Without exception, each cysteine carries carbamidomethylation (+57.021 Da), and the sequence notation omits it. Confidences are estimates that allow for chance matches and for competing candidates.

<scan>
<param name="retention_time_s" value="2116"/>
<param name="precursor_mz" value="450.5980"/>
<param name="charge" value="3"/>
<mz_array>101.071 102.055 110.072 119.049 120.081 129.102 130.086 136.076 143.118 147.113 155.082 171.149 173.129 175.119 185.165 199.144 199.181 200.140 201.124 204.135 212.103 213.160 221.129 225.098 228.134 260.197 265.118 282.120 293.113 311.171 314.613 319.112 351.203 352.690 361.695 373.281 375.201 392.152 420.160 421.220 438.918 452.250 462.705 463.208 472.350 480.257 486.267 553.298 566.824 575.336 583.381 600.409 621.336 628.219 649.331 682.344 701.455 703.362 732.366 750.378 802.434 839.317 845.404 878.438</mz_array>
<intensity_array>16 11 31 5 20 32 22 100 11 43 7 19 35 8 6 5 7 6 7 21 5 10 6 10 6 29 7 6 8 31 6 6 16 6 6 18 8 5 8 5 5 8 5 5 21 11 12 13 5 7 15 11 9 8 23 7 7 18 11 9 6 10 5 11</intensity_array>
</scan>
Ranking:
1. SLREYTQVIIK (confident)
PTMs: none; Calculated mass: 1348.7715 Da; Intensity explained: 59%; Backbone bonds with an ion: 8 of 10; Protein's organism: Cupriavidus necator; Stretches of unproven order: S1-L2, R3-E4
Interpreted peaks: immonium Q at 101.071; immonium E at 102.055; y1-H2O at 129.102; y1-NH3 at 130.086; immonium Y at 136.076; y1 at 147.113; a2 at 173.129; VI-CO internal at 185.165; QV-CO internal at 200.140; b2 at 201.124; VI internal at 213.160; QV internal at 228.134; y2 at 260.197; YT internal at 265.118; EY internal at 293.113; y3 at 373.281; y4 at 472.350; b8-H2O^2 at 480.257; b4 at 486.267; y9-NH3^2 at 566.824; y9^2 at 575.336; y5-NH3 at 583.381; y5 at 600.409; a5 at 621.336; b5 at 649.331; y6 at 701.455; b6-H2O at 732.366; b6 at 750.378; b7 at 878.438

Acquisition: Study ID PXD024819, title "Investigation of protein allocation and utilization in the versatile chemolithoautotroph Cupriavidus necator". The sample analysed here came from Cupriavidus necator H16. The sample: strain: H16 (DSM 428); genome: GCA_000009285.2; material: whole cells; setting: chemostat steady state; medium: minimal medium, ammonium limitation (fructose carbon source); dilution rate: 0.20 per hour. The proteins were cleaved with trypsin. Instrument = Q Exactive HF; fragmentation = HCD.